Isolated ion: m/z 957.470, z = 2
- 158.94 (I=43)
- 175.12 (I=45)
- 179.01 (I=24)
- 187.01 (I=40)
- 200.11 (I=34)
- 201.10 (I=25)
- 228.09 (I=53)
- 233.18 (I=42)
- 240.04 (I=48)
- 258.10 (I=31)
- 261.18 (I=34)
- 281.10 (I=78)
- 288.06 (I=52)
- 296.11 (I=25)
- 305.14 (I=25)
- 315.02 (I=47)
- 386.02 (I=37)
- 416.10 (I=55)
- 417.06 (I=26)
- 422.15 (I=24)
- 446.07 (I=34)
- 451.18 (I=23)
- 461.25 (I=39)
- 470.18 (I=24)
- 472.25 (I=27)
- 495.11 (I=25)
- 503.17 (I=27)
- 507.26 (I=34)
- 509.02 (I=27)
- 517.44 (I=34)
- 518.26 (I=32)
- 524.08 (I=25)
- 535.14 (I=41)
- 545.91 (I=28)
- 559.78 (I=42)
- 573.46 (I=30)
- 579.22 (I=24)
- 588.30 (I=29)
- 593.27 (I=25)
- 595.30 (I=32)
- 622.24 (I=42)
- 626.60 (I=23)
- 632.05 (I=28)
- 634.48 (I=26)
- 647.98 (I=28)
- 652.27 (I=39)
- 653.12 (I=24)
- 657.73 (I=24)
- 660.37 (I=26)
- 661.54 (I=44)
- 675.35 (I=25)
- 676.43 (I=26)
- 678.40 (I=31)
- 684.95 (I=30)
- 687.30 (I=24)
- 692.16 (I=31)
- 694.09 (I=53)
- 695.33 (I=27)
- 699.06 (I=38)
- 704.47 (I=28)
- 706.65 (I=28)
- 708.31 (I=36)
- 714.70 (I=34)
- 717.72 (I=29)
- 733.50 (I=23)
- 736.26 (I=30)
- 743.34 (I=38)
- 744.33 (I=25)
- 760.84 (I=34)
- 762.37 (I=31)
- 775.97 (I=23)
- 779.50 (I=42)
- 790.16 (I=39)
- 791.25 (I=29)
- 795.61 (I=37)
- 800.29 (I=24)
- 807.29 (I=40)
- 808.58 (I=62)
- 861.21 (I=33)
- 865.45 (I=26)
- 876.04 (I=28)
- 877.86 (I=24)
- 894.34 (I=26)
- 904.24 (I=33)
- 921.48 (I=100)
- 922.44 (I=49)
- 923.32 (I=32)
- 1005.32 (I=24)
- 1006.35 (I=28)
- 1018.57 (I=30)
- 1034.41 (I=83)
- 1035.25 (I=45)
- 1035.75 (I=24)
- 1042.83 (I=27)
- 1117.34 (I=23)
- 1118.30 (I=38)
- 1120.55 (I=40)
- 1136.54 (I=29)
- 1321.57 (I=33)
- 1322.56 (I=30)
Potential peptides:
#1 LNIGHSNANITGEQALFD | 0.99
Modifications: none
Chemical formula: C82H128N24O29
Theoretical neutral mass: 1912.9279 Da
Share of listed intensity explained: 21%
Backbone bonds with an ion: 10 of 17
Neutral mass: 1912.925 Da
Cleavage: one end was not made by the enzyme
Residues whose order the peaks leave open: L1-N2, I3-H5, G12-E13, Q14-L16, F17-D18
Annotated peaks: 281.10 y2 | 593.27 y5 | 779.50 y7 | 228.09 b2 | 535.14 b5 | 622.24 b6 | 736.26 b7 | 807.29 b8 | 921.48 b9 | 1034.41 b10 | 1321.57 b13 | 200.11 a2 | 922.44 b9 M+1 | 1035.25 b10 M+1 | 1322.56 b13 M+1

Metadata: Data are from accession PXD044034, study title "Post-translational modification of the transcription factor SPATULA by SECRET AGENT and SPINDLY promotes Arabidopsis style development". The material is from Arabidopsis thaliana. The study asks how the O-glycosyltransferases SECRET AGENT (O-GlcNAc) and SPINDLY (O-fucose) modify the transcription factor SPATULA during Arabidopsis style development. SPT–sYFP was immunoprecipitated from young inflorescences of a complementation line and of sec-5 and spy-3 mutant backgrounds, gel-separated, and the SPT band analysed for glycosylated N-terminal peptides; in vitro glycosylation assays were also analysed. The sample: material: inflorescence. Proteins were cut into peptides with trypsin. Fragmentation: HCD; instrument: Orbitrap Fusion. The fragment scans are low resolution (about ±0.5 m/z).